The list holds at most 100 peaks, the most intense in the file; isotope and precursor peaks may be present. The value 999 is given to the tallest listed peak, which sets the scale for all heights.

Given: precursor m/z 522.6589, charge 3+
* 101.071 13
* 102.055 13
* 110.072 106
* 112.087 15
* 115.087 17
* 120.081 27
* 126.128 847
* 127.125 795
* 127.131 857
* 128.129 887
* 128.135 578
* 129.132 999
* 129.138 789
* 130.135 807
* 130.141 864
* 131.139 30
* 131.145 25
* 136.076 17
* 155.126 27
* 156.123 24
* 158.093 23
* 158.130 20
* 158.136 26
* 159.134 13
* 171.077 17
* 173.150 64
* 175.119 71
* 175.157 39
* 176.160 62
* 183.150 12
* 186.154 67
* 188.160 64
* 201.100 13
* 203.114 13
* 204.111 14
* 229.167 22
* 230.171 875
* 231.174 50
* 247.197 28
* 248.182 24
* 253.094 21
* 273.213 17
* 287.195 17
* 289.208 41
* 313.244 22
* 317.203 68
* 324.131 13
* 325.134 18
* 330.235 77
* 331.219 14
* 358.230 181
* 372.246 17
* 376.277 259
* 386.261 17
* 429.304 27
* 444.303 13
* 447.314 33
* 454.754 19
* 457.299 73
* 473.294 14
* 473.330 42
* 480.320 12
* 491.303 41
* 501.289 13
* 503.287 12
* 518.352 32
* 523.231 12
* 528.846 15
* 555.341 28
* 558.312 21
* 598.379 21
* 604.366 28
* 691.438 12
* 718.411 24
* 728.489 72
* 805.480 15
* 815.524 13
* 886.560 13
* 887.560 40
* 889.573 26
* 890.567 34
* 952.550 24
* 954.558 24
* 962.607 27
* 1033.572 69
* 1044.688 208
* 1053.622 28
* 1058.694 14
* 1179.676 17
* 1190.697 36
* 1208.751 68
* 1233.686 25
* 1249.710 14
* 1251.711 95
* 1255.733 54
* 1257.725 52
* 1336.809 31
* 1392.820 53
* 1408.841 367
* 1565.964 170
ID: [+229.1629]-QVFNK[+229.1629]DK[+229.1629] [99%]
Modified residues: a TMT 6/10/11-plex tag on the N-terminus, a TMT 6/10/11-plex tag on K5 and a TMT 6/10/11-plex tag on K7
Molecular formula: C63[13C]12H123N14[15N]3O18
Error: +0.2 ppm
Backbone bonds with an ion: 6 of 6
Order not shown by the fragments: none
Annotated peaks: 101.071 imm(Q), 120.081 imm(F), 126.128 reporter, 127.125 reporter, 127.131 reporter, 128.129 reporter, 128.135 reporter, 129.132 reporter, 129.138 reporter, 130.135 reporter, 130.141 reporter, 131.139 reporter, 131.145 reporter, 230.171 tag ion, 231.174 tag ion 13C, 330.235 a1, 358.230 b1, 376.277 y1, 429.304 a2, 457.299 b2, 473.294 y2-H2O, 491.303 y2, 555.341 y5^2, 604.366 b3, 718.411 b4, 962.607 y4, 1190.697 b6, 1208.751 y6, 1565.964 p

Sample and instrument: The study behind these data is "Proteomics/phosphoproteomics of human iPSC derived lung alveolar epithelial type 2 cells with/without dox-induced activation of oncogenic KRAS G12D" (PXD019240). Origin (species): Homo sapiens. The peptides come from proteins digested with trypsin. Run on Q Exactive HF-X. Peaks come from MaxQuant's processed lists, in which most multiply charged fragments are given as 1+.